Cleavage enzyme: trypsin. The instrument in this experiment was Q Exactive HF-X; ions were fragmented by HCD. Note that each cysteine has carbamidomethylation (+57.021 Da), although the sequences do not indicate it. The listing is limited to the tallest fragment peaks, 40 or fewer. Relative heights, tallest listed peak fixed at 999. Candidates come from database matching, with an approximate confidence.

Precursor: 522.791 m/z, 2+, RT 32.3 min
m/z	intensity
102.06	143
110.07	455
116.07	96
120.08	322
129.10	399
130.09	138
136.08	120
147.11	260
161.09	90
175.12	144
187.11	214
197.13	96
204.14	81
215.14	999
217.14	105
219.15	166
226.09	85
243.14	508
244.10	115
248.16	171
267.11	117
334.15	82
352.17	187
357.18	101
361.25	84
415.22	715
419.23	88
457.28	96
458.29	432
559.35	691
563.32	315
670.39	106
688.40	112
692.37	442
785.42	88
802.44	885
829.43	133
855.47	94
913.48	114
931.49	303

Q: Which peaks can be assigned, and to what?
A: 102.06 (imm. E); 129.10 (y1-H2O+); 130.09 (y1-NH3+); 147.11 (y1+); 215.14 (a2+); 226.09 (int EN-H2O); 243.14 (b2+); 244.10 (int EN); 248.16 (y2+); 357.18 (b3+); 361.25 (y3+); 559.35 (y5+); 670.39 (y6-H2O+); 688.40 (y6+); 785.42 (y7-NH3+); 802.44 (y7+); 913.48 (y8-H2O+); 931.49 (y8+)

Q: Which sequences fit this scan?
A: LENEPTLTK (confidence 99%)

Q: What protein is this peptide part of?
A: Uncharacterized protein (CNY62_12390, A0A1D2LUR8, Brochothrix thermosphacta), residues 259 to 267; it is shared, with other genes numbering 1.

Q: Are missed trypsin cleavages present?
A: Zero.

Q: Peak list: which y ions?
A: y1, y2, y3, y5, y6, y7 and y8.

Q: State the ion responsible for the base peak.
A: The peak at m/z 215.14 is the ion a2+, which here means the first 2 residues (LE), charge 1+, minus CO.